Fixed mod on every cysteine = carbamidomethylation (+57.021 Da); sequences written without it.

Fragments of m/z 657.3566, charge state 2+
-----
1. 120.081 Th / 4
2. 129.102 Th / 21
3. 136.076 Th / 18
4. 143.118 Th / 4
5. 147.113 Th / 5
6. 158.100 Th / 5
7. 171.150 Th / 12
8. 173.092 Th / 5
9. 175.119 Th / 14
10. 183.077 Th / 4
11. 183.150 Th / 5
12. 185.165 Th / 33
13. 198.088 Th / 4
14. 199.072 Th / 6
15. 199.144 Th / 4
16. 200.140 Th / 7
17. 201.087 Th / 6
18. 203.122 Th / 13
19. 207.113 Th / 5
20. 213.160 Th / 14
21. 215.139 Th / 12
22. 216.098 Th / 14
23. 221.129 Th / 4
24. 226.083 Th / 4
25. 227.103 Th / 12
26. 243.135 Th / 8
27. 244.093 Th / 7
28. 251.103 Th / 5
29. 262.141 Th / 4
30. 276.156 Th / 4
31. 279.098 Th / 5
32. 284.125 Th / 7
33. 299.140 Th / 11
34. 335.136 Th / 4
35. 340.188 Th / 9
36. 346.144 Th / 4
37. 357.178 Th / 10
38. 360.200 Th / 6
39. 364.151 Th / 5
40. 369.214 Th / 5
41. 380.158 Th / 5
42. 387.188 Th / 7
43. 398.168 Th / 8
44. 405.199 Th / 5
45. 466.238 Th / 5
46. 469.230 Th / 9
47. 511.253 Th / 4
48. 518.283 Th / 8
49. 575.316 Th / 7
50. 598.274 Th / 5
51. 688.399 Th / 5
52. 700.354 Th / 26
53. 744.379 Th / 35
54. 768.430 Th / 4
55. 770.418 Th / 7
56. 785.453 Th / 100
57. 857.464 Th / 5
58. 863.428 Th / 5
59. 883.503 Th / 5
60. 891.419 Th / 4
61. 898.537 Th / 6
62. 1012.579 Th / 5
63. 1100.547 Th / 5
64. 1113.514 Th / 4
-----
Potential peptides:
* EATNIPISAIER | firm
PTMs: none
Calculated mass: 1312.6987 Da
Precursor error: -0.0 ppm
Intensity explained: 30%
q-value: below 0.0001
Protein: TonB-dependent receptor (HMPREF0397_1561, D5REC6)
Residues: 111-122
Species: Fusobacterium nucleatum
Order taken from the database: E1-A2, S8-E11
Fragment ions:
173.092: a2
175.119: y1
183.077: b2-H2O
201.087: b2
284.125: b3-H2O
369.214: internal PISA
398.168: b4-H2O
511.253: b5-H2O
575.316: y5
688.399: y6
768.430: y7-NH3
785.453: y7
898.537: y8
1012.579: y9

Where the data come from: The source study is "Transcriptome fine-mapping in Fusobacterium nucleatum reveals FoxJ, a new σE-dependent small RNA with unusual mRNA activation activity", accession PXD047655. In terms of species, the sample is from Fusobacterium nucleatum subsp. nucleatum ATCC 23726. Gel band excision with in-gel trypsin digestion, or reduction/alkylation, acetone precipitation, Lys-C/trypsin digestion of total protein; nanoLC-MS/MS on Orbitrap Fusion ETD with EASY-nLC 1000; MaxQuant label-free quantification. Experimental condition: strain: ATCC 23726; material: cells; genome: NZ_CP028109.1. Proteins were digested with trypsin. Instrument and fragmentation method: Orbitrap Fusion, HCD.